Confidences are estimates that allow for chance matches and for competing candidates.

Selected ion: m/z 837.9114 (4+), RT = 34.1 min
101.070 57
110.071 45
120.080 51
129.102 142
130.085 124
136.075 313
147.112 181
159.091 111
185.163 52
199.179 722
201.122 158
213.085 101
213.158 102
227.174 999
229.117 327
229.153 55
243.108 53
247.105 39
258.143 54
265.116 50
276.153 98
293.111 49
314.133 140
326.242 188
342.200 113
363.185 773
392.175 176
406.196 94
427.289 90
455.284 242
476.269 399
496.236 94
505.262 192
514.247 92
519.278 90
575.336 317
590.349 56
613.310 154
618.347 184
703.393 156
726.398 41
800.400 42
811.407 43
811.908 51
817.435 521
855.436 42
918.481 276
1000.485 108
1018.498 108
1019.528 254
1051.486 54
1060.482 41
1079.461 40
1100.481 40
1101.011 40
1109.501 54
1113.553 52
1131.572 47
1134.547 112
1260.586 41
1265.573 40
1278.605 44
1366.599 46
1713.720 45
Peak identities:
- 147.112: y1
- 276.153: y2
- 363.185: y3
- 476.269: y4
- 575.336: y5
- 703.393: y6
- 817.435: y7
- 918.481: y8
- 1019.528: y9
- 1134.547: y10
- 1278.605: y12
- 227.174: b2
- 326.242: b3
- 455.284: b4
- 618.347: b5
- 1018.498: b9
- 1131.572: b10
- 129.102: y1-H2O
- 130.085: y1-NH3
- 258.143: y2-H2O
- 800.400: y7-NH3
- 1260.586: y12-H2O
- 1101.011: y21-NH3^2+
- 1000.485: b9-H2O
- 199.179: a2
- 427.289: a4
- 590.349: a5
- 185.163: int. LV-CO
- 201.122: int. SL
- 213.085: int. PD
- 213.158: int. LV
- 229.117: int. VE
- 243.108: int. NQ
- 265.116: int. EY-CO
- 293.111: int. EY
- 314.133: int. PDT
- 342.200: int. LVE
- 505.262: int. LVEY
- 514.247: int. PDTSL
- 613.310: int. PDTSLV
- 101.070: immonium Q
- 110.071: immonium H
- 136.075: immonium Y
Proposed peptides:
1. ILVEYPDTSLVIEGHTDSTGSDTTNQVLSEK [99%]
PTMs: none
Formula: C143H230N36O56
Theoretical neutral mass: 3347.6256 Da
Error: -2.7 ppm
Explained intensity: 86%
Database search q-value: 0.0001
Stretches of unproven order: P6-S9, V11-T19, G20-S21

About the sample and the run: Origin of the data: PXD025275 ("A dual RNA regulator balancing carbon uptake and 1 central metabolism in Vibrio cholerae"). In terms of species, the sample is from Vibrio cholerae O1 biovar El Tor str. N16961. Anti-FLAG co-immunoprecipitation from mid-log LB cultures; SP3 cleanup, reduction, alkylation, trypsin digestion; nanoLC on Acclaim PepMap C18 (50 cm) coupled to Q Exactive Plus; Proteome Discoverer SequestHT search. Sample details: material: cell lysate immunoprecipitate; genotype: wild type with SPA-tagged vcdP over-expression plasmid; treatment: anti-FLAG pull-down; medium: LB; time: mid-log phase. The protein sample was treated with trypsin for digestion. The fragmentation method was HCD, and the measurements were made on Q Exactive Plus.